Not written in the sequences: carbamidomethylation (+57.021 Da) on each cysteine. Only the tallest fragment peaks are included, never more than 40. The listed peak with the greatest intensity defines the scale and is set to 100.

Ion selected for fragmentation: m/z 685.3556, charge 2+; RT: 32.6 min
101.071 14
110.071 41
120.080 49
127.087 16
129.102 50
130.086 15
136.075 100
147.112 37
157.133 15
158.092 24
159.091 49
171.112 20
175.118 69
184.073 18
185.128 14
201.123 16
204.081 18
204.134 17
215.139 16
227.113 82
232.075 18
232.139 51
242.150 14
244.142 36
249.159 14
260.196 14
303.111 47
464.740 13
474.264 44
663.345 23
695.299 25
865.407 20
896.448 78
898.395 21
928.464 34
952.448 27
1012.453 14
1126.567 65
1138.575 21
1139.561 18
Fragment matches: 175.12 = y1 +R, 232.14 = y2 +G, 474.26 = y4 +LE, 928.46 = y8, 464.74 = y8++, 1126.57 = y10 +PT, 244.14 = b2 +SR, 896.45 = b8, 1138.58 = b10 +LE, 158.09 = y1-NH3, 227.11 = b2-NH3
Suggested sequence: SRPTPLEDLEGR
ID confidence: 80%
Other contenders: none
Neutral mass: 1368.697 Da

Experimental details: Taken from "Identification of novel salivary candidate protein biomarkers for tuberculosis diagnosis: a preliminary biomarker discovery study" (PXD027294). Sample organism: Homo sapiens. Sample details: material: saliva. enzyme=trypsin. The instrument was Q Exactive, and the fragmentation method was HCD.